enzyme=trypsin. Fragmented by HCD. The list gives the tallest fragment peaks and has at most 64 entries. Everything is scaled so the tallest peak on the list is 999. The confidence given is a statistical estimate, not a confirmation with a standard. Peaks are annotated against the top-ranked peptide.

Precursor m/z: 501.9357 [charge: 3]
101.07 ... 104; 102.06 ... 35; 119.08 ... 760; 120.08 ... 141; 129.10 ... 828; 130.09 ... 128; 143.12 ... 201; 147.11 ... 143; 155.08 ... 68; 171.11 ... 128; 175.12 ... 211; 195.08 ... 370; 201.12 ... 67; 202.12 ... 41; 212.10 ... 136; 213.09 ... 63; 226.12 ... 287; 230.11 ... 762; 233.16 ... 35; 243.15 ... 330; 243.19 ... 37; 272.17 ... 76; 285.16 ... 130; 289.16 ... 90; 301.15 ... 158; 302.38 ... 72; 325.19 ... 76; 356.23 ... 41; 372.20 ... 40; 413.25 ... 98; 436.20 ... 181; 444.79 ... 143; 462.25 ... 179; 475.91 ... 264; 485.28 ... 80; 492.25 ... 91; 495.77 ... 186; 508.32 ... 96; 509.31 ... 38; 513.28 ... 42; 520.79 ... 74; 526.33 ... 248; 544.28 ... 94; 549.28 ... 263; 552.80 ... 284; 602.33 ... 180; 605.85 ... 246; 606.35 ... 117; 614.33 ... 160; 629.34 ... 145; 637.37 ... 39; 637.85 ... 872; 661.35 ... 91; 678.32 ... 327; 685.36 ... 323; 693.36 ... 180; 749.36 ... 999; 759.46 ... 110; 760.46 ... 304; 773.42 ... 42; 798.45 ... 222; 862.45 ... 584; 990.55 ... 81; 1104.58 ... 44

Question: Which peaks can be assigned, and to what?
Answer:
175.12  y1 +R
289.16  y2 +N
436.20  y3 +M(ox)
549.28  y4 +I
678.32  y5 +E
749.36  y6 +A
862.45  y7 +L
990.55  y8 +K
495.77  y8²⁺
1104.58  y9 +N
552.80  y9²⁺
602.33  y10²⁺ +V
637.85  y11²⁺ +A
230.11  b2 +TQ
301.15  b3 +A
372.20  y3-CH4SO
485.28  y4-CH4SO
614.33  y5-CH4SO
685.36  y6-CH4SO
798.45  y7-CH4SO
520.79  y9-CH4SO²⁺
544.28  y9-NH3²⁺
605.85  y11-CH4SO²⁺
629.34  y11-NH3²⁺
693.36  y12-NH3²⁺
212.10  b2-H2O
213.09  b2-NH3
202.12  a2
143.12  int(AV-CO)
171.11  int(AV)
243.15  int(NK)
285.16  int(AVN)
356.23  int(NKL)
413.25  int(AVNK)
101.07  immonium Q
102.06  immonium E

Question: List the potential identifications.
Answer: TQAVNKLAEIM(ox)NR - confident

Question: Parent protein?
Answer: Rho-associated protein kinase 1 (ROCK1, Q13464), residues 1000 to 1012 (shared; other genes: 1).